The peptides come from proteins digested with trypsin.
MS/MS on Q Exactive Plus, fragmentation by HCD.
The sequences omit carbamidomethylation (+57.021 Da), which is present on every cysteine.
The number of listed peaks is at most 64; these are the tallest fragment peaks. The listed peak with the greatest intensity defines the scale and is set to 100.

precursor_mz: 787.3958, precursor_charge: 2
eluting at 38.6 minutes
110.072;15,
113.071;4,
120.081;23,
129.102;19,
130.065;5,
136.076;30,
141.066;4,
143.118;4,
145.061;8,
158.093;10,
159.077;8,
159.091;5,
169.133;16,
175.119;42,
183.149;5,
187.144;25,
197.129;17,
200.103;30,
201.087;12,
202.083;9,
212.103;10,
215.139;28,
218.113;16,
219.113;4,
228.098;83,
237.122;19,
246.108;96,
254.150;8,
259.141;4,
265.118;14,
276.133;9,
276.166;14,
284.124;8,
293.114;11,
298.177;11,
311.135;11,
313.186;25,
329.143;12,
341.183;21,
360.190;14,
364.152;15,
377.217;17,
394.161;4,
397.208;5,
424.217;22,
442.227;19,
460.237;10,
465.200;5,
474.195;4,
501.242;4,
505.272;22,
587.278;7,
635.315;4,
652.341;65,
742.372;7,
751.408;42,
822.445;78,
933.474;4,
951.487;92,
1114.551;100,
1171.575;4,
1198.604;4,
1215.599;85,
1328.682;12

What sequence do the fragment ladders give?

Precursor record: m/z 787.3958 | charge 2+ | neutral mass 1572.777 Da.

y series, read from the C-terminus, starting from water plus a proton (19.018):
y1 175.119: +156.101 = R
y2 276.166: +101.047 = T
y3 377.217: +101.051 = T
y4 505.272: +128.055 = Q
y5 652.341: +147.069 = F
y6 751.408: +99.067 = V
y7 822.445: +71.037 = A
y8 951.487: +129.042 = E
y9 1114.551: +163.064 = Y
y10 1215.599: +101.048 = T
y11 1328.682: +113.083 = L/I
Remainder from the last y ion to MH+: 245.10 = a gap (could be M + N, in either order)

In the b series, reading runs from the N-terminus and begins at a proton (1.007):
b2 145.061: +144.054 = a gap (could be G + S, in either order)
b3 246.108: +101.047 = T
b5 460.237: +214.129 = a gap (could be L/I + T, in either order)

So far the sequence reads [144.054]TLTYEAVFQTTR, with masses in place of the unread parts. L = Leu or Ile.

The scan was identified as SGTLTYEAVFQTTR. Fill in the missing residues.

SG accounts for the 144.054 gap (calc. 144.053).
Whole peptide: calculated 1572.778 Da, measured 1572.777.

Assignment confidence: 99%
Fragment ions:
- 120.081: imm F
- 136.076: imm Y
- 141.066: int. GT-H2O
- 145.061: b2
- 158.093: y1-NH3
- 159.077: int. GT
- 175.119: y1
- 187.144: int. TL-CO
- 197.129: int. TL-H2O
- 201.087: int. EA
- 215.139: int. TL
- 218.113: a3
- 228.098: b3-H2O
- 237.122: int. TY-CO
- 246.108: b3
- 259.141: y2-NH3
- 265.118: int. TY
- 276.133: int. FQ
- 276.166: y2
- 293.114: int. YE
- 341.183: b4-H2O
- 360.190: y3-NH3
- 364.152: int. YEA
- 377.217: y3
- 394.161: int. TYE
- 442.227: b5-H2O
- 460.237: b5
- 465.200: int. TYEA
- 505.272: y4
- 635.315: y5-NH3
- 652.341: y5
- 751.408: y6
- 822.445: y7
- 933.474: y8-H2O
- 951.487: y8
- 1114.551: y9
- 1215.599: y10
- 1328.682: y11